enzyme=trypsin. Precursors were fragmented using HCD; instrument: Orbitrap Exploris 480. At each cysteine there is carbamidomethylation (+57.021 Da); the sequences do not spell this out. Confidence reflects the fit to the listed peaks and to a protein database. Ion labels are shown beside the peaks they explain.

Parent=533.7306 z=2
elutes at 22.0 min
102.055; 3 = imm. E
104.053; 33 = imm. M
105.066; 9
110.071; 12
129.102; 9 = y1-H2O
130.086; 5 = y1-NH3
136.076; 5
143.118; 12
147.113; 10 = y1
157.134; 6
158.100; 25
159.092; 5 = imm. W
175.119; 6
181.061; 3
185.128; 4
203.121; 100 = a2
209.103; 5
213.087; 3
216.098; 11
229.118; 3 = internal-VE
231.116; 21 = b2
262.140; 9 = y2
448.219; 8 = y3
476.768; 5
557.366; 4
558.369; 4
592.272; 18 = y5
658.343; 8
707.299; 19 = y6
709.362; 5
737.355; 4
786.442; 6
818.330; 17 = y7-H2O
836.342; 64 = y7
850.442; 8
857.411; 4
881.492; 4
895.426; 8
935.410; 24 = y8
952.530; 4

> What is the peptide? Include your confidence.
1. MVEDGSWDK [firm]

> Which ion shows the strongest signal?
The ion a2 gives the peak at m/z 203.121; it corresponds to the first 2 residues (MV), charge 1+, minus CO.

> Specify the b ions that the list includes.
b2.